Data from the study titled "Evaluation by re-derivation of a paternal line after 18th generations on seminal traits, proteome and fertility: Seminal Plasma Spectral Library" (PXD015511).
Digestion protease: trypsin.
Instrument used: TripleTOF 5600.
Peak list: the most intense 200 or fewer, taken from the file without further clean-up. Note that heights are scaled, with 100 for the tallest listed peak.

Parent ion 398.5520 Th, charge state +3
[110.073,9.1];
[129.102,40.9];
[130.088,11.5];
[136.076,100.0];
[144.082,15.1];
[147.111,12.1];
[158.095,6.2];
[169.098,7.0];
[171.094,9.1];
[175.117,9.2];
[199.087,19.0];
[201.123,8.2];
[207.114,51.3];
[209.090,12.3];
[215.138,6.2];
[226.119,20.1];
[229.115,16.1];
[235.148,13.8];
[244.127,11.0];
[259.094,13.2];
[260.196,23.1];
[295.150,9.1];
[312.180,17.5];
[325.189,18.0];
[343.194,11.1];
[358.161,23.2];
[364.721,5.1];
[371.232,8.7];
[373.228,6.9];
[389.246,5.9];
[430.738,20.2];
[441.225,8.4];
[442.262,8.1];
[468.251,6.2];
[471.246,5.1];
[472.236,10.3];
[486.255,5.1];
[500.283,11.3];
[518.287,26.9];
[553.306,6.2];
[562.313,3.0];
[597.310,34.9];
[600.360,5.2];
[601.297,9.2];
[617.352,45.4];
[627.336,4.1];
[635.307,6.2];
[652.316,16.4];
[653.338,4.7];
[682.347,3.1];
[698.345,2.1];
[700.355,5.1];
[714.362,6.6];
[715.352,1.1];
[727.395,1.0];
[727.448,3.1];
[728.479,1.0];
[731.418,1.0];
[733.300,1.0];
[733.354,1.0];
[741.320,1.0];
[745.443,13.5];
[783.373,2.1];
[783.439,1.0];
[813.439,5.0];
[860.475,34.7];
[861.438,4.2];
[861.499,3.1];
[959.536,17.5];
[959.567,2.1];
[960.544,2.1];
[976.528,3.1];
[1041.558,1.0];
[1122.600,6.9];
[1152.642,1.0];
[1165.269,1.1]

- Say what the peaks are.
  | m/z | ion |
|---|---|
| 147.111 | y1+ +K |
| 260.196 | y2+ +L |
| 389.246 | y3+ +E |
| 518.287 | y4+ +E |
| 617.352 | y5+ +V |
| 745.443 | y6+ +K |
| 373.228 | y6++ |
| 860.475 | y7+ +D |
| 430.738 | y7++ |
| 959.536 | y8+ +V |
| 1122.600 | y9+ +Y |
| 129.102 | y1-H2O+ |
| 130.088 | y1-NH3+ |
| 371.232 | y3-H2O+ |
| 727.448 | y6-H2O+ |
| 207.114 | a2+ |
| 244.127 | internal DK |
| 259.094 | internal EE |
| 358.161 | internal VEE |
| 442.262 | internal VDKV |
| 471.246 | internal VEEL |
| 472.236 | internal DKVE |
| 486.255 | internal KVEE |
| 136.076 | immonium Y |
| 960.544 | y8+ 13C |

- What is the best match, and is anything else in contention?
  * AYVDKVEELK | 99%

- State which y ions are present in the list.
  y1, y2, y3, y4, y5, y6, y7, y8 and y9.

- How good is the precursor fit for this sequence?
  The calculated m/z comes out at 398.5519, for an error of +0.2 ppm.